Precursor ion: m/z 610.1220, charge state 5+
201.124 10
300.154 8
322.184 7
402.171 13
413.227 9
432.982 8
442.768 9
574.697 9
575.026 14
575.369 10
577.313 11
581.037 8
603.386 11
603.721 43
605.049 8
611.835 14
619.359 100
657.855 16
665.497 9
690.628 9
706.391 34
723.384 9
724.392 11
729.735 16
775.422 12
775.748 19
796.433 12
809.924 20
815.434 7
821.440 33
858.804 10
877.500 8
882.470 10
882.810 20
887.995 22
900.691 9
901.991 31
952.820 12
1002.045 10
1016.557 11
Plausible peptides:
1. [+42.0106]-MDIAIHHPWIRRPFFPFHSPSRLF, 0.90
Modified residues: acetylation on the N-terminus
Precursor mass error: +1.2 ppm
Intensity explained: 32%
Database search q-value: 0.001
Protein match: Alpha-crystallin B chain (Cryab, P23927)
Residues: 1-24
Precursor neutral mass: 3045.574 Da
Order taken from the database: M1-I3, I5-H6, P8-H18, P20-F24
Labelled peaks:
- 619.36: y5
- 706.39: y6
- 729.74: y17^3+
- 402.17: b3
- 775.42: y18^3+
- 858.80: y20^3+
- 413.23: y7-H2O^2+
- 300.15: internal DIA

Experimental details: The analysed material came from Mus musculus. Sample details: material: cerebellum; extract: endogenous peptide extract. A protease was not used on the sample before the peptides were measured. MS instrument: timsTOF HT.